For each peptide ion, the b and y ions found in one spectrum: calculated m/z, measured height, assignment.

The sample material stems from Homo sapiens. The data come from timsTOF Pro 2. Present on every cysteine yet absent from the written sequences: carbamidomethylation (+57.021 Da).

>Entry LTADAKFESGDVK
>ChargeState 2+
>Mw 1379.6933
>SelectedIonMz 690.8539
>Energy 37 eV
246.181[56] [y2] 401.203[84] [b4] 505.262[69] [y5] 600.335[63] [b6] 634.304[15] [y6]
747.404[18] [b7] 781.373[76] [y7] 876.446[100] [b8] 909.468[41] [y8] 980.505[88] [y9]
1095.532[38] [y10] 1135.527[16] [b11] 1166.569[15] [y11] 1267.616[15] [y12]

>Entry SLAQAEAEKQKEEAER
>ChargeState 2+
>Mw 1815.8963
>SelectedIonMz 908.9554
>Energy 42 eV
304.162[48] [y2] 375.199[100] [y3] 400.219[37] [b4] 471.256[83] [b5] 504.241[55] [y4]
600.299[13] [b6] 633.284[48] [y5] 671.336[57] [b7] 761.379[12] [y6] 800.378[59] [b8]
889.437[53] [y7] 928.473[17] [b9] 1017.532[36] [y8] 1056.532[64] [b10] 1146.575[14] [y9]
1184.627[48] [b11] 1217.612[13] [y10] 1346.655[14] [y11] 1417.692[51] [y12] 1545.750[30] [y13]

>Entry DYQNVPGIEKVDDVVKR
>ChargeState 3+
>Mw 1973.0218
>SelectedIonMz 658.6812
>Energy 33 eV
279.098[24] [b2] 407.156[23] [b3] 501.351[83] [y4] 521.199[42] [b4] 544.309[54] [y9^2]
616.378[48] [y5] 620.267[12] [b5] 677.888[84] [y12^2] 727.422[32] [y13^2] 731.405[19] [y6]
784.444[16] [y14^2] 830.473[29] [y7] 958.568[26] [y8] 1257.716[14] [y11] 1354.769[100] [y12]

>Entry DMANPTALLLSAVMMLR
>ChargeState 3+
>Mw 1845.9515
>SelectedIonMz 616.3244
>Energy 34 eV
247.075[57] [b2] 318.112[40] [b3] 419.243[42] [y3] 432.155[28] [b4] 550.284[100] [y4]
609.359[53] [y11^2] 649.352[46] [y5] 701.292[25] [b7] 720.390[67] [y6] 807.422[67] [y7]
814.376[53] [b8] 920.506[75] [y8] 927.460[16] [b9] 1033.590[43] [y9] 1217.711[37] [y11]